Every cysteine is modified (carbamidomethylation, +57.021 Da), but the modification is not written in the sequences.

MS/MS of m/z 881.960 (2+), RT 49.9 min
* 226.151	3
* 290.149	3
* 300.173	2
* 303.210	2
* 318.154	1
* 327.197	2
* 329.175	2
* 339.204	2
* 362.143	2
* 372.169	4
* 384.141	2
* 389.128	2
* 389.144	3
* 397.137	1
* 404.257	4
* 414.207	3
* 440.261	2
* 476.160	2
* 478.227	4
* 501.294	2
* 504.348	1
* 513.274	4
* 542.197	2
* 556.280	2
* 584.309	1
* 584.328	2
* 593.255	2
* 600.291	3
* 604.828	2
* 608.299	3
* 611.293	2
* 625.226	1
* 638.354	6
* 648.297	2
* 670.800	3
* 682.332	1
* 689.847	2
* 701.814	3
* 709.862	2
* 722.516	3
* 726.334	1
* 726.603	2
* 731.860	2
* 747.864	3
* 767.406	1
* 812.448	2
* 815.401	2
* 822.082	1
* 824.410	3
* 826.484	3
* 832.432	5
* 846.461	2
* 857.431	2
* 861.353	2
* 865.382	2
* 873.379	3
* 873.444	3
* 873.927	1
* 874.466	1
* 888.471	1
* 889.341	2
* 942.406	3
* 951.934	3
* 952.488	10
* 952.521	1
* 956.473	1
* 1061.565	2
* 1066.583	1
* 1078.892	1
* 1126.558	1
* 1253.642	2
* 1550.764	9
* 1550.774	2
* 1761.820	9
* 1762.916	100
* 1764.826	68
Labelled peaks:
1762.916 → precursor+
952.488 → y8+
638.354 → y5+
832.432 → y15++
404.257 → y3+
513.274 → b5+
873.444 → precursor-NH3++
327.197 → b4+
584.328 → b6+
1550.774 → y14+
709.862 → y12-H2O++
303.210 → y2+
767.406 → y6+
First choice: VLGGWANIANEYATKR (probable)
Modifications: none | Molecular formula: C79H123N23O23 | Theoretical neutral mass: 1761.9162 Da | Explained intensity: 40% | Neutral mass: 1761.905 Da | Order not shown by the fragments: N7-I8, A9-N10, Y12-A13, K15-R16

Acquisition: The digestion used trypsin.